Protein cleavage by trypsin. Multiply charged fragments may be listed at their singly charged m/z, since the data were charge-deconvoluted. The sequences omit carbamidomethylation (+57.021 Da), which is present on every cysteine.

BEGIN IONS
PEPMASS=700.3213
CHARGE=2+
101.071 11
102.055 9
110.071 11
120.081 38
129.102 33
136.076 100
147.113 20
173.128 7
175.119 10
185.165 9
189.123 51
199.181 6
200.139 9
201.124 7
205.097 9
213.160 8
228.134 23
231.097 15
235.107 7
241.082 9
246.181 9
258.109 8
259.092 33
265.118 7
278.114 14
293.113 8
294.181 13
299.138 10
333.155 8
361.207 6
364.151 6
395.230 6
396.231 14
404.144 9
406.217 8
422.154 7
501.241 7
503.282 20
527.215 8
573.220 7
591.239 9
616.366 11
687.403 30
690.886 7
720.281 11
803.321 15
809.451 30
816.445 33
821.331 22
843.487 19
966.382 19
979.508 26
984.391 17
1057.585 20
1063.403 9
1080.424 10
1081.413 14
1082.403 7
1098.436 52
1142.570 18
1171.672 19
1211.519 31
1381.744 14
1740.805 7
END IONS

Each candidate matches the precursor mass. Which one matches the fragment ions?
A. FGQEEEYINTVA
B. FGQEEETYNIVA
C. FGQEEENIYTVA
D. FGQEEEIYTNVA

B
Compare the matched b and y ions: 6 for A, 9 for B, 6 for C and 6 for D.

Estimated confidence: 99%
Peaks accounted for:
- Imm-Q, 101.071
- Imm-E, 102.055
- Imm-F, 120.081
- Imm-Y, 136.076
- y2, 189.123
- b2, 205.097
- b3, 333.155
- b5, 591.239
- b6, 720.281
- b7-H2O, 803.321
- b7, 821.331
- b8-H2O, 966.382
- b8, 984.391
- b9-H2O, 1080.424
- b9-NH3, 1081.413
- b9, 1098.436
- b10, 1211.519